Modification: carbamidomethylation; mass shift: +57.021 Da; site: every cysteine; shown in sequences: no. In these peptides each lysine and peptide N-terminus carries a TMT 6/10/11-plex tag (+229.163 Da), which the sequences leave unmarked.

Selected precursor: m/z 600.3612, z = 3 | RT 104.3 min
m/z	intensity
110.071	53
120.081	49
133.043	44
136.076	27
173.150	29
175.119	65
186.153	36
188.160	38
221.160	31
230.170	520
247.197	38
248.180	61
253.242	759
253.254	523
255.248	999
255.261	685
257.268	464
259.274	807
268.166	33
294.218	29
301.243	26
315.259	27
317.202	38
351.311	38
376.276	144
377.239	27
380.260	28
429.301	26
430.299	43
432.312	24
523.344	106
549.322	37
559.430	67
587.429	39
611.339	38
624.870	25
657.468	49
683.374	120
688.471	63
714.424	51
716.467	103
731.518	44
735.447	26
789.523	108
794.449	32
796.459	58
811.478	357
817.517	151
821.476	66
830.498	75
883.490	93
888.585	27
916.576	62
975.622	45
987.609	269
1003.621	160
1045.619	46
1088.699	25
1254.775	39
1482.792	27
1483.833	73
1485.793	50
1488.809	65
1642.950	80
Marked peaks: 376.28: y(1); 523.34: y(2); 683.37: y(3); 796.46: y(4); 883.49: y(5); 587.43: b(1); 294.22: b(1)++; 716.47: b(2); 817.52: b(3); 1003.62: b(5); 559.43: a(1); 688.47: a(2); 789.52: a(3); 975.62: a(5); 120.08: F immonium; 133.04: C(cam) immonium; 230.17: cleaved tag
Best match: KETVSLCFK (prob. 99%)
PTMs: only the fixed ones | Explained intensity: 23% | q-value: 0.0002 | Neutral mass: 1798.062 Da | Order not shown by the fragments: none

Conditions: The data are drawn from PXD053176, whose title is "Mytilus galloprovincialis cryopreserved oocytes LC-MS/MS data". Origin (species): Mytilus galloprovincialis. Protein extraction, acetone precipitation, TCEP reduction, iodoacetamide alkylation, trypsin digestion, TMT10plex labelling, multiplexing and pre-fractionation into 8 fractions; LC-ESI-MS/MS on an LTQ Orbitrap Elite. Sample conditions: material: oocytes; multiplexed conditions: seawater control, DMSO 1.5 M, ethylene glycol 1.5 M, each cryoprotectant with flash freezing or monitored slow freezing; fraction: 7. The peptides come from proteins digested with trypsin. Which instrument? LTQ Orbitrap Elite.